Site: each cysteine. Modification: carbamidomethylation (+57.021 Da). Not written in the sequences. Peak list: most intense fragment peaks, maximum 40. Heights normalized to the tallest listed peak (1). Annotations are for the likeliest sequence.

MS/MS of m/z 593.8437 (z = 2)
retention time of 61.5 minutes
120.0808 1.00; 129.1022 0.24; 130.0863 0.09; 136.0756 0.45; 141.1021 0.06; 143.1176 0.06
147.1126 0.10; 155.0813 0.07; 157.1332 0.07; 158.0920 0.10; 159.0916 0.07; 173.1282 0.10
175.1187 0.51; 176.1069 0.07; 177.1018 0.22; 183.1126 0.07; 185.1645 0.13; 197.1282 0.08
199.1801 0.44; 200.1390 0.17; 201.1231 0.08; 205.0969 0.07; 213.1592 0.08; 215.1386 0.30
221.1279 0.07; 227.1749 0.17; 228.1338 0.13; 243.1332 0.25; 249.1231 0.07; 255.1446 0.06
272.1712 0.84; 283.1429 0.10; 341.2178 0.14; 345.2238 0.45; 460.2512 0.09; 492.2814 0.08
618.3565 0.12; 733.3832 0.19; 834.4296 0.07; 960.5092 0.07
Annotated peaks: y1 175.1187 | y3 345.2238 | y4 460.2512 | y7 733.3832 | y9 960.5092 | b2 227.1749 | b3 341.2178 | y1-17 158.0920 | a2 199.1801
Call: IINISSVN[+0.9840]GLR
How sure: 99%
Mods: deamidation on N8; Monoisotopic mass: 1185.6717 Da; Precursor mass error: +0.9 ppm; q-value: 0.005; Precursor neutral mass: 1185.673 Da; Order taken from the database: S5-V7, G9-L10

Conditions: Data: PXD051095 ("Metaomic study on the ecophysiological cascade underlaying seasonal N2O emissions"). Sample details: organism: wastewater treatment plant microbial community; extract: total protein, tryptic peptides. Digestion: trypsin. Setup: Q Exactive Plus, HCD.